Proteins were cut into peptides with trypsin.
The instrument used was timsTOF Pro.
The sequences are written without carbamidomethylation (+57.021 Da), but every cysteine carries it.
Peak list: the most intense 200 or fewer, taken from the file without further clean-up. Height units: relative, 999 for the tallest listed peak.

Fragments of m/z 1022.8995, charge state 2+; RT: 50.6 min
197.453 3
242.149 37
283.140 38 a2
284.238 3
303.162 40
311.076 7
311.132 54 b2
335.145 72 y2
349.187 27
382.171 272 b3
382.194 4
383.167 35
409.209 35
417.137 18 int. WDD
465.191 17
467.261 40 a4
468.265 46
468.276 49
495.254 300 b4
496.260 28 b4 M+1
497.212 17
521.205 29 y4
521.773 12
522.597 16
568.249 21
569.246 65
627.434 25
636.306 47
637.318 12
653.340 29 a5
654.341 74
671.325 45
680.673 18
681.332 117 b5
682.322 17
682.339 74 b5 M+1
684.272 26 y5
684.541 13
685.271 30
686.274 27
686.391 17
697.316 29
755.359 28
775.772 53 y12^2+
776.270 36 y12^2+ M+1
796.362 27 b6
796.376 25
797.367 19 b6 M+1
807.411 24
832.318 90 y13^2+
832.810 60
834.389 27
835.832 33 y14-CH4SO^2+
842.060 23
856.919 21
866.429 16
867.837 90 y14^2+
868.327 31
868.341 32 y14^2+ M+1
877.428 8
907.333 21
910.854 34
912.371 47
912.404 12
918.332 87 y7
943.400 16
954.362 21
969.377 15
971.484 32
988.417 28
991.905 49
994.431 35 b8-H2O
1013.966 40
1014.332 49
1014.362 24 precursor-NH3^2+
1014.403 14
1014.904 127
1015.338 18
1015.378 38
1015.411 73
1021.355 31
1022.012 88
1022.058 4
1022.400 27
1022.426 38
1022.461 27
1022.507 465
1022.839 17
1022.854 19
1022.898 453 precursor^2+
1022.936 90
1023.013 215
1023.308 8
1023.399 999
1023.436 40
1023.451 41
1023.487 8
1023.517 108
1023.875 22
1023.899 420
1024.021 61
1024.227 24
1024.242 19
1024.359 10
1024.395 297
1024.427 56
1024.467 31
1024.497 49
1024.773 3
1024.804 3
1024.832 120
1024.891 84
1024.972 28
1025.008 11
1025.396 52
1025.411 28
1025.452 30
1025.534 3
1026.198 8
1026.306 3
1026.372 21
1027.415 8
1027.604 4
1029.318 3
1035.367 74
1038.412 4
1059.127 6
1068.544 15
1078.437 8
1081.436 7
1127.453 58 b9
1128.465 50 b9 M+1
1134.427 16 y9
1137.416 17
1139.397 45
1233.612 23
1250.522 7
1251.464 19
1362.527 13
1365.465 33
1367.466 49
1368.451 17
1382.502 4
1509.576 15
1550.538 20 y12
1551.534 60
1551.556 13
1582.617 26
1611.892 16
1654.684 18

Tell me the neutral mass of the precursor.
Mass (neutral) 2043.784 Da, computed as (m/z − 1.00728) × 2.

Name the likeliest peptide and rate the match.
FYAIWDDTDSM[Oxidation]YGECR
Estimated confidence: very strong

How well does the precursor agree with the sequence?
Theoretical m/z 1022.9062; mass error -6.6 ppm.

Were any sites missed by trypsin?
None.

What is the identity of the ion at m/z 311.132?
The peak at m/z 311.132 is b2: the first 2 residues (FY), charge 1+.